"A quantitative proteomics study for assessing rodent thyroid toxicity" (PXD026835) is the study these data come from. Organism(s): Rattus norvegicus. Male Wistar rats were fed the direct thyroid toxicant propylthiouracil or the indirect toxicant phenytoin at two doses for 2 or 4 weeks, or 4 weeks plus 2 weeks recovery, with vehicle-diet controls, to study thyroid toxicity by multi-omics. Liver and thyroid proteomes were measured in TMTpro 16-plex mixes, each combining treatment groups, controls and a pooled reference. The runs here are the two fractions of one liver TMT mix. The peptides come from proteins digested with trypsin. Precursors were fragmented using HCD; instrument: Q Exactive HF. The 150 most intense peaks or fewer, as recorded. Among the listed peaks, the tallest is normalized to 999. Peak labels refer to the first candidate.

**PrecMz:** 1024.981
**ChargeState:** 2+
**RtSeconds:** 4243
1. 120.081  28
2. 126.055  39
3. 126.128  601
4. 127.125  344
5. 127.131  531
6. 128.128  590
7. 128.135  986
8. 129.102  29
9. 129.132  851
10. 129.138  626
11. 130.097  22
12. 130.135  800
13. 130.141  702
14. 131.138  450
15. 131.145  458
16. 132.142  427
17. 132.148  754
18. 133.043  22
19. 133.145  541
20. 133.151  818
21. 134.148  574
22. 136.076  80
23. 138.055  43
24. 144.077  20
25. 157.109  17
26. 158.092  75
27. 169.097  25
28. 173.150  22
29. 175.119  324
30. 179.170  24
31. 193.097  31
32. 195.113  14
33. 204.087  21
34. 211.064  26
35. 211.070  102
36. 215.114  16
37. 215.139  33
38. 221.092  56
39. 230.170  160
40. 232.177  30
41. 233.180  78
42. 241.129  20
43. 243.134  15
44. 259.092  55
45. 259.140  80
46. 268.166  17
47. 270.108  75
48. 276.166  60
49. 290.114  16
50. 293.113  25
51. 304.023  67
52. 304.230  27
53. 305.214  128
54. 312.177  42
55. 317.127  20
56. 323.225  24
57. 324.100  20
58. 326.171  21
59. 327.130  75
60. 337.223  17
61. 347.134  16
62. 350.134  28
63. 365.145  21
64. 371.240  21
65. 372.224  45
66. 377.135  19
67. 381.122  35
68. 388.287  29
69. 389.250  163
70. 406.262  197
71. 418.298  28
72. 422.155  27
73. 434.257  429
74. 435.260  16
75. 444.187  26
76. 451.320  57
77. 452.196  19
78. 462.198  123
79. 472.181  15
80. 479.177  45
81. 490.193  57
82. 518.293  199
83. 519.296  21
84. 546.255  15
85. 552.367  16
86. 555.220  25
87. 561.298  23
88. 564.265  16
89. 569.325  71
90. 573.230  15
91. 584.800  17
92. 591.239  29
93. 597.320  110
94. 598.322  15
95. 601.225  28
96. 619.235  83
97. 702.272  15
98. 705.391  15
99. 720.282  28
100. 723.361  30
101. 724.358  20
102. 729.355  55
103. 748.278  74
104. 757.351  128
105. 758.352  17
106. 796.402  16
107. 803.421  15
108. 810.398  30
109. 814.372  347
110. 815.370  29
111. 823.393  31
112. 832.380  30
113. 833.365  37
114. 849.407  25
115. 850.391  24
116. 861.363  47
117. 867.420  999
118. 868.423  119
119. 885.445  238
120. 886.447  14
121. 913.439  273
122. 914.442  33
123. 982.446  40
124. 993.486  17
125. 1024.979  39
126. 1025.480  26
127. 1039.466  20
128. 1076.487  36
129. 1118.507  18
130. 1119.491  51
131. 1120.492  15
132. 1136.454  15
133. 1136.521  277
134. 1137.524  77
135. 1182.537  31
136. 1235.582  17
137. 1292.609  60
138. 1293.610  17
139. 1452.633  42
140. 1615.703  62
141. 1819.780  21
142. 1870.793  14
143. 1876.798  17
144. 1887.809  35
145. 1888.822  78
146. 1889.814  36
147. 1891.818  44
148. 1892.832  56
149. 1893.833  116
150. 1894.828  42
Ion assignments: 175.12 (y1), 276.17 (y2), 389.25 (y3), 518.29 (y4), 810.40 (y6), 867.42 (y7), 982.45 (y8), 1039.47 (y9), 1136.52 (y10), 1235.58 (y11), 1292.61 (y12), 1452.63 (y13), 1615.70 (y14), 434.26 (b1), 597.32 (b2), 757.35 (b3), 814.37 (b4), 913.44 (b5), 1182.54 (b8), 157.11 (y1-H2O), 158.09 (y1-NH3), 259.14 (y2-NH3), 371.24 (y3-H2O), 372.22 (y3-NH3), 849.41 (y7-H2O), 850.39 (y7-NH3), 1118.51 (y10-H2O), 1119.49 (y10-NH3), 406.26 (a1), 569.33 (a2), 729.36 (a3), 885.45 (a5), 1024.98 (p^2), 193.10 (internal GY-CO), 215.14 (internal LT), 221.09 (internal GY), 243.13 (internal EL), 259.09 (internal EE), 270.11 (internal PGD), 293.11 (internal YE), 317.13 (internal C(+57.02)GV), 324.10 (internal YC(+57.02)), 327.13 (internal PGDG), 350.13 (internal GYE), 381.12 (internal YC(+57.02)G), 422.16 (internal YEE), 479.18 (internal GYEE), 490.19 (internal PGDGY), 619.24 (internal PGDGYE), 133.04 (immonium C(cam)), 136.08 (immonium Y), 305.21 (intact tag), 126.13 (reporter ion), 127.13 (reporter ion), 127.13 (reporter ion), 128.13 (reporter ion), 128.14 (reporter ion), 129.13 (reporter ion), 129.14 (reporter ion), 130.14 (reporter ion), 130.14 (reporter ion), 131.14 (reporter ion), 131.15 (reporter ion), 132.14 (reporter ion), 132.15 (reporter ion), 133.15 (reporter ion), 133.15 (reporter ion), 134.15 (reporter ion), 435.26 (b1 13C), 519.30 (y4 13C), 598.32 (b2 13C), 758.35 (b3 13C), 815.37 (b4 13C), 868.42 (y7 13C), 886.45 (a5 13C), 914.44 (b5 13C), 1025.48 (p^2 13C), 1120.49 (y10-NH3 13C), 1137.52 (y10 13C), 1293.61 (y12 13C)
Candidate sequences:
1) (+304.21)-EYC(+57.02)GVPGDGYEELTR (0.99)
Formula: C82[13C]7H134N20[15N]2O31S
Monoisotopic mass: 2047.9482 Da
Explained intensity: 87%
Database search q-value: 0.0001
From protein: Protein AMBP (Ambp, Q64240)
Position in protein: 334-348
Protein's organism: Rattus norvegicus
Measured neutral mass: 2047.947 Da